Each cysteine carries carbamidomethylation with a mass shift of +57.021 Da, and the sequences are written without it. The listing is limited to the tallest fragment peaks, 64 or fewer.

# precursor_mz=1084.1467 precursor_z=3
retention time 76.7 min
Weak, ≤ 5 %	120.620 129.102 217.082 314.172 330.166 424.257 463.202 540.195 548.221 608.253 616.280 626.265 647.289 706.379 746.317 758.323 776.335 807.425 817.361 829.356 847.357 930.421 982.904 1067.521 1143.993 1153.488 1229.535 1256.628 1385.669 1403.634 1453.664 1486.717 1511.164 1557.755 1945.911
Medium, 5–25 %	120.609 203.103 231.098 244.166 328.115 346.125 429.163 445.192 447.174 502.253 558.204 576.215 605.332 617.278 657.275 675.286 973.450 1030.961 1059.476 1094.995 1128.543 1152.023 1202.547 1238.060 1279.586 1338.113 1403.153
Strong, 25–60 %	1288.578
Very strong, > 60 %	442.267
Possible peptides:
  TEDTEVTATNAGDGSEDATEKPTLAEDEEPK	99%
Modifications: none | Monoisotopic mass: 3249.4168 Da | Error: +0.4 ppm | Matched intensity: 68% | Bond coverage: 22 of 30 | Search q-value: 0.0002 | Order not fixed by the main ion series: T1-E2, G14-D17, P22-L24, P30-K31
Peak annotations: 1288.58 y25(2+), 1128.54 y10, 244.17 y2, 1202.55 y23(2+), 346.13 b3, 1059.48 y20(2+), 1238.06 y24(2+), 231.10 b2, 576.22 b5, 973.45 y18(2+), 558.20 b5-H2O, 1152.02 y22(2+), 1095.00 y21(2+), 1338.11 y26(2+), 675.29 b6, 447.17 b4, 657.28 b6-H2O, 1030.96 y19(2+), 203.10 a2, 502.25 y4, 328.12 b3-H2O, 429.16 b4-H2O, 445.19 internal DTEV, 1279.59 y25-H2O(2+), 617.28 y5, 1256.63 y11, 817.36 y7, 1557.76 y14, 829.36 b8-H2O, 930.42 b9-H2O, 217.08 internal DT, 314.17 internal LAE, 129.10 y1-H2O, 1229.54 y24-NH3(2+), 758.32 b7-H2O, 776.34 b7, 1945.91 y18, 548.22 a5, 647.29 a6, 1385.67 y12, 1486.72 y13, 746.32 y6, 330.17 internal TEV, 847.36 b8

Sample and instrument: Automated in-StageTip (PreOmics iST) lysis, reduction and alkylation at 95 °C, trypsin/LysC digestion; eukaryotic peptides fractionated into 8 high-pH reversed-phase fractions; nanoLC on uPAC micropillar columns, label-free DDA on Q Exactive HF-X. Sample details: organism: Gallus gallus; fraction: high-pH fraction 7. Enzyme: trypsin. How were the ions fragmented? By HCD.